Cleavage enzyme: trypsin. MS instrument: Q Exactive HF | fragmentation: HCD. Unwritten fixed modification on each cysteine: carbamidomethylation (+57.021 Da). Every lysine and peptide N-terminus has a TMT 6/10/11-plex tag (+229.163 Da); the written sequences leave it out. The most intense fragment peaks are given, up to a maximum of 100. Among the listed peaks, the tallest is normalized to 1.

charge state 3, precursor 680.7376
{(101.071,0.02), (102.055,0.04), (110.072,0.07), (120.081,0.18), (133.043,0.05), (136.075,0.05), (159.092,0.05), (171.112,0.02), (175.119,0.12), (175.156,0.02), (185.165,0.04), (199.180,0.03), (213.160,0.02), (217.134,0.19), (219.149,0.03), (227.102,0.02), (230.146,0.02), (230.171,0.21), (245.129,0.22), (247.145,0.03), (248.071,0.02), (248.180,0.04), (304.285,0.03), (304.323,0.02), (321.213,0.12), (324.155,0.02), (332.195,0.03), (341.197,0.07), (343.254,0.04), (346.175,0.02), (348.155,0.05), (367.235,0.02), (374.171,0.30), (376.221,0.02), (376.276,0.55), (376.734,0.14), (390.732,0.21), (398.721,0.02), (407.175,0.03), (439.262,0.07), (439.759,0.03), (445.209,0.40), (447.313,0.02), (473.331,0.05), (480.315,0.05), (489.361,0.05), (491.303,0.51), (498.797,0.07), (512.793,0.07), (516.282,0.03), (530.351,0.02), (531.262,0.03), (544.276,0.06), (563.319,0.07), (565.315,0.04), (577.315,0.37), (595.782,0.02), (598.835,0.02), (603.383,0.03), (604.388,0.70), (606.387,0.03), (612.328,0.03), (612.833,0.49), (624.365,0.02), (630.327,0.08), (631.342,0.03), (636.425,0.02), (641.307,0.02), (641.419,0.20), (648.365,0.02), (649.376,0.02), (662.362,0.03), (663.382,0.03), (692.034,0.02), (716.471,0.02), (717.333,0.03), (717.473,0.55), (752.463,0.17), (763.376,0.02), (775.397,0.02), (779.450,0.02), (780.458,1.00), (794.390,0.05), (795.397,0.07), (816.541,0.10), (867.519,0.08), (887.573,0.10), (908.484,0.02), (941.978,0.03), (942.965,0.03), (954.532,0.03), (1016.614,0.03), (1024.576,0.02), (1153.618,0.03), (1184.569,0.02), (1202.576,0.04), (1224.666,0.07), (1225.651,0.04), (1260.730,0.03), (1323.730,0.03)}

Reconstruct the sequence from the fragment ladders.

The 3+ precursor ion, m/z 680.7376, has neutral mass 2039.191 Da.

y ladder as read from the C-terminus, with water plus a proton (19.018) as the base:
y1 376.276: +357.258 = K(+229.16)
y2 491.303: +115.027 = D
y3 604.388: +113.085 = L/I
y4 717.473: +113.085 = L/I
y5 816.541: +99.068 = V
y6 887.573: +71.032 = A
y7 1016.614: +129.041 = E
y9 1260.730: +244.116 = a gap that may be F + P, or L/I + M (this step gives no order)
Last y ion to whole peptide (MH+): 779.47 = a gap that this step does not resolve

b-ion series, N-terminus onward, starting at 1.007 (a proton):
b1 343.254: +342.247 = L/I with the terminal +229.16
b2 480.315: +137.061 = H
b4 624.365: +144.050 = a gap that may be G + S (this step gives no order)
b? 780.458: +156.093 = a gap that may be R, or G + V (this step gives no order)
b? 1024.576: +244.118 = a gap that may be F + P, or L/I + M (this step gives no order)
b? 1153.618: +129.042 = E
b? 1224.666: +71.048 = A
b? 1323.730: +99.064 = V

Putting the steps together: LH{144.050}{156.093}{244.118}EAVLLDK. This is not a full sequence. I and L are not distinguished.

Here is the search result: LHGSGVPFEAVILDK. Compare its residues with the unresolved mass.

144.050 = GS (calculated 144.053)
156.093 = GV (calculated 156.090)
244.118 = PF (calculated 244.121)
The peptide's calculated mass is 2039.182 Da.

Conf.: 0.99
Annotation: 102.055 = Imm-E, 110.072 = Imm-H, 120.081 = Imm-F, 171.112 = internal AV, 185.165 = internal VI-CO, 213.160 = internal VI, 217.134 = internal PF-CO, 230.171 = cleaved tag, 245.129 = internal PF, 332.195 = b5-H2O++, 341.197 = b5++, 343.254 = b1, 348.155 = internal FEA, 374.171 = internal PFE, 376.276 = y1, 390.732 = b6++, 439.262 = b7++, 445.209 = internal PFEA, 480.315 = b2, 491.303 = y2, 512.793 = b8++, 544.276 = internal PFEAV, 577.315 = b9++, 604.388 = y3, 612.833 = b10++, 624.365 = b4, 662.362 = b11++, 663.382 = b5-H2O, 717.473 = y4, 752.463 = a6, 780.458 = b6, 816.541 = y5, 887.573 = y6, 1016.614 = y7, 1024.576 = b8, 1153.618 = b9, 1224.666 = b10, 1260.730 = y9, 1323.730 = b11